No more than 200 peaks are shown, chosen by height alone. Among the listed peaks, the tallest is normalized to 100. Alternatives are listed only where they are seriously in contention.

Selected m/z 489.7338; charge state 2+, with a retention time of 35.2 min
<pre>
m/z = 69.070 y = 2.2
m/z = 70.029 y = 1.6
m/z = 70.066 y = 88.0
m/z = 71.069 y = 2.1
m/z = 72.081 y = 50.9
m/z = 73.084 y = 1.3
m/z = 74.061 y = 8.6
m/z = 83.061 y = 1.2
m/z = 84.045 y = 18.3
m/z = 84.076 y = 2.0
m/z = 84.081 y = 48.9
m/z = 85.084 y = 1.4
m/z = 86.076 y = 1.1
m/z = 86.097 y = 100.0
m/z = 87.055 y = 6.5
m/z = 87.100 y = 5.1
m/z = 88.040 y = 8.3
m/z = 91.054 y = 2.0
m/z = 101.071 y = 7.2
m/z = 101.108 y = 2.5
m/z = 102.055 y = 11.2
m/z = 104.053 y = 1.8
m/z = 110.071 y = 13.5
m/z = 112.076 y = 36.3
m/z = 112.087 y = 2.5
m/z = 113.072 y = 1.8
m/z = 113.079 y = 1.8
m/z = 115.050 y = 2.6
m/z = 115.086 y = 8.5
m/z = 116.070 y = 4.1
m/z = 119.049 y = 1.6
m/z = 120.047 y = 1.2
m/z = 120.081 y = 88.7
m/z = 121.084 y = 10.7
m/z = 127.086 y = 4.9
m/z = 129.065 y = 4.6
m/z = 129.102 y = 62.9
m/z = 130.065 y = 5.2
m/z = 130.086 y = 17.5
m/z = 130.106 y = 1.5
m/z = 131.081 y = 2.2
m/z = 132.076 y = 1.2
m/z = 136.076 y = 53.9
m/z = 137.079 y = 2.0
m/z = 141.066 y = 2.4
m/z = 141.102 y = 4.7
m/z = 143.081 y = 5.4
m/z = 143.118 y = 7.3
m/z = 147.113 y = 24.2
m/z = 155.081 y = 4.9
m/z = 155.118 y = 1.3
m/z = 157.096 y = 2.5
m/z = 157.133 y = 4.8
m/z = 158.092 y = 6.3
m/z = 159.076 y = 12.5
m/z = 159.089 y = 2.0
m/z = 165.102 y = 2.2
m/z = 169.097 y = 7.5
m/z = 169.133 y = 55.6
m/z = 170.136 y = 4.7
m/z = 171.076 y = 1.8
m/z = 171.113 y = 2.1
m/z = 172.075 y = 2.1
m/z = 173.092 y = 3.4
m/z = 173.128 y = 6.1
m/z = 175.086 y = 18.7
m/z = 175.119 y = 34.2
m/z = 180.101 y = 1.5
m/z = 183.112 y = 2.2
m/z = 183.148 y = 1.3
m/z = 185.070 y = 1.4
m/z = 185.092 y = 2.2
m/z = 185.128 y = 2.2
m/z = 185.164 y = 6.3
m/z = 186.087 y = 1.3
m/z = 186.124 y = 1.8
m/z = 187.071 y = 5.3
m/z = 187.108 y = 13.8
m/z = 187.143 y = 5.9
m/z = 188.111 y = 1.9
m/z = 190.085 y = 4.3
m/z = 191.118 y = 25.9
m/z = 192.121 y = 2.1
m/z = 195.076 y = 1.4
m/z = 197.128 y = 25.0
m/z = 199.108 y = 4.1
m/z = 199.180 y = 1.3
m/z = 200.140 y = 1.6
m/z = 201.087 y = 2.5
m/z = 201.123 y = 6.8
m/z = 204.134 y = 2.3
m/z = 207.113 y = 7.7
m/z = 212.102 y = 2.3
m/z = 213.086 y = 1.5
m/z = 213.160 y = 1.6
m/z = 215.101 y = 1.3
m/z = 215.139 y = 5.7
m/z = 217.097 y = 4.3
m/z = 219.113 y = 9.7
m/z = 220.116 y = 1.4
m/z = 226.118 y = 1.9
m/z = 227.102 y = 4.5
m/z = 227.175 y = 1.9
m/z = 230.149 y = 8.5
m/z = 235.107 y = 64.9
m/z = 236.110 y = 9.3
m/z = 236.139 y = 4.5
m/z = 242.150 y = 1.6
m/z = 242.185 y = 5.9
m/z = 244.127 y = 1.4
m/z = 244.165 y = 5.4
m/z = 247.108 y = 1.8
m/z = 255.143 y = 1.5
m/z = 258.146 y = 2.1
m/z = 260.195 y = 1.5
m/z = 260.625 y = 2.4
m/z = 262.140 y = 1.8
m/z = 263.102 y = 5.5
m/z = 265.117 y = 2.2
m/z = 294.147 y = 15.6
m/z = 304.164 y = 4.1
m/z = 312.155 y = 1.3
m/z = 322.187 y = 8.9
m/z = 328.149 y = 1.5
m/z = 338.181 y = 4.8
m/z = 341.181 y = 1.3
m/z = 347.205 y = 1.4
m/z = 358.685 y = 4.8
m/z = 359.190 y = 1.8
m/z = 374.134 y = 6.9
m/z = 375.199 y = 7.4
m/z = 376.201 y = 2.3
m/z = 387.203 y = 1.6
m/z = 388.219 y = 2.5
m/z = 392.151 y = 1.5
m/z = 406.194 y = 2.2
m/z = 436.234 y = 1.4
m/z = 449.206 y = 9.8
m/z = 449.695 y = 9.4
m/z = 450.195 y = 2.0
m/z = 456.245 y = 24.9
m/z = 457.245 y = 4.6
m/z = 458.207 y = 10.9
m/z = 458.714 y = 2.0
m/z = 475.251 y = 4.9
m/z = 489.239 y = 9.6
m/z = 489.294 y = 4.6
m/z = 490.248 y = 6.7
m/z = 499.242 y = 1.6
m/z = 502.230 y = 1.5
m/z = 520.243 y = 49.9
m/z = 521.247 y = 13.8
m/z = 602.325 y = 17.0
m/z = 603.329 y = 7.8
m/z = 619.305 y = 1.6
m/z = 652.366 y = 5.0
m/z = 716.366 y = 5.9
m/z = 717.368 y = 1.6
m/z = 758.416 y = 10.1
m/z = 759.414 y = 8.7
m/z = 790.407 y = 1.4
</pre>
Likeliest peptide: DFPVPEM(ox)K
Reliability: 85%
Next best: none close
Modifications: oxidation on M7; Molecular formula: C44H67N9O14S; Calculated monoisotopic mass: 977.4528 Da; Precursor error: +0.2 ppm; Share of listed intensity explained: 45%; Backbone bonds with an ion: 4 of 7; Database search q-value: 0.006; Organism: Phaeocystis antarctica; Observed mass: 977.453 Da
Matched peaks: 120.081: imm F, 70.066: imm P, 235.107: a2, 129.102: y1-H2O, 72.081: imm V, 520.243: y4, 84.081: imm K-NH3, 456.245: y4-CH4SO, 147.113: y1, 84.045: imm E-H2O, 130.086: y1-NH3, 294.147: y2, 521.247: y4 isotope, 102.055: imm E, 121.084: imm F isotope, 236.110: a2 isotope, 230.149: y2-CH4SO, 88.040: a1, 374.134: internal-PEM(ox), 716.366: y6, 263.102: b2, 652.366: y6-CH4SO, 358.685: y6^2+, 457.245: y4-CH4SO isotope, 101.108: imm K, 260.625: y4^2+, 71.069: imm P isotope, 359.190: y3-CH4SO, 104.053: imm M, 717.368: y6 isotope, 502.230: y4-H2O, 130.106: y1-H2O isotope, 85.084: imm K-NH3 isotope, 73.084: imm V isotope

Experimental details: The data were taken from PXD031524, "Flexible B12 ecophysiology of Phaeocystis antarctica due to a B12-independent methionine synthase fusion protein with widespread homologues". organism=Phaeocystis antarctica. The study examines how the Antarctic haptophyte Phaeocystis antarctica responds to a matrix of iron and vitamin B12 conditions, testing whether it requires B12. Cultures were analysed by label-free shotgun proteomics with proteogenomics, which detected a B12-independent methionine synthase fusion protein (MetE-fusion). Digestion of the proteins employed trypsin. The instrument was Q Exactive.